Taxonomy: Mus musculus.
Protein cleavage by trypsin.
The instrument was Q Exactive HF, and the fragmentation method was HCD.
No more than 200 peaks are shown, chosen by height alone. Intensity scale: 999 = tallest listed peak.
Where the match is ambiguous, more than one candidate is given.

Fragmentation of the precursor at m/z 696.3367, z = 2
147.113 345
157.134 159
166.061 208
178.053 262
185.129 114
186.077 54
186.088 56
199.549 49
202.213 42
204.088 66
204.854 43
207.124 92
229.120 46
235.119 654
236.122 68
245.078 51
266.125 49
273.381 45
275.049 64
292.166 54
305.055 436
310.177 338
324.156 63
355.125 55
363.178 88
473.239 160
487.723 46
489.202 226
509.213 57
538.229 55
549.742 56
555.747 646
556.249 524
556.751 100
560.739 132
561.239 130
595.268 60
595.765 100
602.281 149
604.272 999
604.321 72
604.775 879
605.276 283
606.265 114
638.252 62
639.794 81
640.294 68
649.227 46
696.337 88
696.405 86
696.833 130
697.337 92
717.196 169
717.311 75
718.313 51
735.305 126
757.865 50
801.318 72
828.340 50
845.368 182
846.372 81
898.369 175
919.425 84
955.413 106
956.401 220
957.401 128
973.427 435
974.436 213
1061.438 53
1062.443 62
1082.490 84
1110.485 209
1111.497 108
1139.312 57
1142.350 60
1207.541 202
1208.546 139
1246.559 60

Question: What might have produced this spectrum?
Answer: LAPHQQDEYYK, very high, 99%

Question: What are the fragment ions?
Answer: 604.272 y9²⁺; 604.775 y9²⁺ 13C; 235.119 internal-PH; 555.747 y8²⁺; 556.249 y8²⁺ 13C; 973.427 y7; 147.113 y1; 310.177 y2; 605.276 y9²⁺ 13C2; 956.401 y7-NH3; 974.436 y7 13C; 1110.485 y8; 1207.541 y9; 845.368 y6; 473.239 y3; 157.134 a2; 602.281 y4; 1208.546 y9 13C; 696.833 p²⁺ 13C; 957.401 y7-NH3 13C; 735.305 internal-PHQQDE; 185.129 b2; 606.265 internal-PHQQD; 1111.497 y8 13C; 955.413 y7-H2O; 556.751 y8²⁺ 13C2; 595.765 y9-NH3²⁺; 207.124 internal-PH-CO; 697.337 p²⁺ 13C2; 363.178 internal-PHQ; 696.337 p²⁺; 1082.490 b9; 919.425 b8; 639.794 y10²⁺; 846.372 y6 13C; 717.311 y5; 236.122 internal-PH 13C; 640.294 y10²⁺ 13C; 595.268 y9-H2O²⁺; 509.213 internal-HQQD; 292.166 y2-H2O; 245.078 internal-DE; 718.313 y5 13C; 828.340 y6-NH3; 266.125 internal-HQ

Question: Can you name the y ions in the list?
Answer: y1, y2, y3, y4, y5, y6, y7, y8, y9 and y10.

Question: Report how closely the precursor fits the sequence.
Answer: The theoretical m/z is 696.3331, which gives an error of +5.1 ppm.

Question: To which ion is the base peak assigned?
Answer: m/z 604.272 is y9²⁺: the last 9 residues (PHQQDEYYK), charge 2+.

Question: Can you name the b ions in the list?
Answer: b2, b8 and b9.